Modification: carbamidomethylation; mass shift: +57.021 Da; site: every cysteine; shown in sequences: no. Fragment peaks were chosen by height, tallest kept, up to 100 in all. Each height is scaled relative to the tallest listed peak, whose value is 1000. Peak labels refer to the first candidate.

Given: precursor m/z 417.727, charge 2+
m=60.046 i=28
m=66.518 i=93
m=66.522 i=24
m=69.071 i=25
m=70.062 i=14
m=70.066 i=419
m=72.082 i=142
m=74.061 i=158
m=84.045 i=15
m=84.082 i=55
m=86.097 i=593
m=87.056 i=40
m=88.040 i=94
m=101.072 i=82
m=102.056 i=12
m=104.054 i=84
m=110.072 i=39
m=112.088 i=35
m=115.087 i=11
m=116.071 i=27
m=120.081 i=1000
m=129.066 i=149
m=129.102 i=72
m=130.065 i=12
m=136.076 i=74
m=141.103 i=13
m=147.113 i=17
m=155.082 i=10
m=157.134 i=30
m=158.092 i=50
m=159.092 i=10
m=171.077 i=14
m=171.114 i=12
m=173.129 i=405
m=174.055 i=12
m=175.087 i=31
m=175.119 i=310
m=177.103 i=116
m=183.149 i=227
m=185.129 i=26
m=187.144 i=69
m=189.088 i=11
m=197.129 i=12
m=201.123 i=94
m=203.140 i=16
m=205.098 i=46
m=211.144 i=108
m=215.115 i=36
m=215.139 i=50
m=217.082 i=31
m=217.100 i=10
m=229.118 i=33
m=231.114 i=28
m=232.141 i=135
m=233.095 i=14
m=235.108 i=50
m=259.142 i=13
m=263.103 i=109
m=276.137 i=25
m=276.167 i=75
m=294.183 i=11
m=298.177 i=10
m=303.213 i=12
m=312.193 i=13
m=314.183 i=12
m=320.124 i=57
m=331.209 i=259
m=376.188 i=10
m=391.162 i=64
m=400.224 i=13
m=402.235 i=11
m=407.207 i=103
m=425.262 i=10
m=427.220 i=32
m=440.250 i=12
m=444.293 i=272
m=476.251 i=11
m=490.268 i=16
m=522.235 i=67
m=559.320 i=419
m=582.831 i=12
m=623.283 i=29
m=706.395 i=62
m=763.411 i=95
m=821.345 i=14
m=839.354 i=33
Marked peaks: 175.119 -> y1 | 232.141 -> y2 | 331.209 -> y3 | 444.293 -> y4 | 559.320 -> y5 | 706.395 -> y6 | 763.411 -> y7 | 129.066 -> b2 | 276.137 -> b3 | 391.162 -> b4 | 158.092 -> y1-NH3 | 215.115 -> y2-NH3 | 314.183 -> y3-NH3 | 101.072 -> a2 | 177.103 -> int. GF-CO | 205.098 -> int. GF | 229.118 -> int. DI | 235.108 -> int. FD-CO | 263.103 -> int. FD | 320.124 -> int. GFD | 376.188 -> int. FDI | 72.082 -> V immonium | 86.097 -> L/I immonium | 88.040 -> D immonium | 112.088 -> R-NH3 immonium | 120.081 -> F immonium
Top candidate: AGFDIVGR - near certain, 99%
PTMs: none; Monoisotopic mass: 833.4396 Da; Explained intensity: 59%; Bonds covered: 7 of 7; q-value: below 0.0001; Protein: GCN5-related N-acetyltransferase (Pden_0018, A1AXZ1); Protein's organism: Paracoccus denitrificans; Observed mass: 833.439 Da; Residues the ladder does not order: none
Probable co-eluting peptide: SLPITDTDMTR/3 at m/z 417.21, with 201.123 -> b2 | 276.167 -> y2 | 298.177 -> b3 | 407.207 -> y3 | 522.235 -> y4 | 623.283 -> y5 | 839.354 -> y7

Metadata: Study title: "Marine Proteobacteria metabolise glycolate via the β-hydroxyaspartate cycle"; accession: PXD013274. The sample derives from Paracoccus denitrificans PD1222. Conditions of this sample: strain: PD1222; material: cells; time: mid-exponential phase; extract: SDS lysate, tryptic peptides (SP3). The proteins were cleaved with trypsin. Spectra were acquired on Q Exactive.